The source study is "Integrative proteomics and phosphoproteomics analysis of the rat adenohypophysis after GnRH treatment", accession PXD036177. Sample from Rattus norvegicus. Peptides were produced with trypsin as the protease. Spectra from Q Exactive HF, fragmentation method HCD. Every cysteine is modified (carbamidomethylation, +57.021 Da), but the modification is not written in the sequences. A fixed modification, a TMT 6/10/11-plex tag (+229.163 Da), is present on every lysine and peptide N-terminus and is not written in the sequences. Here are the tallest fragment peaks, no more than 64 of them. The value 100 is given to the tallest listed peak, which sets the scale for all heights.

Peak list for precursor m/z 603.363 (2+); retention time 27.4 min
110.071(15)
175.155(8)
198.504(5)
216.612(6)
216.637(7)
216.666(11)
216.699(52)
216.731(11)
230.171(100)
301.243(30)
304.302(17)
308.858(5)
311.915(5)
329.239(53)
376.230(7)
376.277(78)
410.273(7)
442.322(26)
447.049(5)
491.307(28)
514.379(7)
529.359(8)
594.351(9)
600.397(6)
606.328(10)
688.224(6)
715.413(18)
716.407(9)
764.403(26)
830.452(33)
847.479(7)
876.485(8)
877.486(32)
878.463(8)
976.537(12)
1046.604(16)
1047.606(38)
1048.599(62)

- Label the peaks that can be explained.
  cleaved tag = 230.171 | y1 = 376.277 | b1 = 329.239 | b6 = 830.452 | y6 = 877.486 | a1 = 301.243 | y2 = 491.307 | b2 = 442.322 | y5 = 764.403 | b5 = 715.413 | y3 = 606.328 | parent-H2O 2+ = 594.351 | b3 = 529.359 | b4 = 600.397

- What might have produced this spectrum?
  VLSADDK
How sure: secure

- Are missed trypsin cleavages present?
  None were missed.

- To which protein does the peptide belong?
  Hemoglobin subunit alpha-1/2 (Hba1, P01946), residues 2 to 8 (shared; other genes: 3).

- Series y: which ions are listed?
  y1, y2, y3, y5 and y6.

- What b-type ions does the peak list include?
  b1, b2, b3, b4, b5 and b6.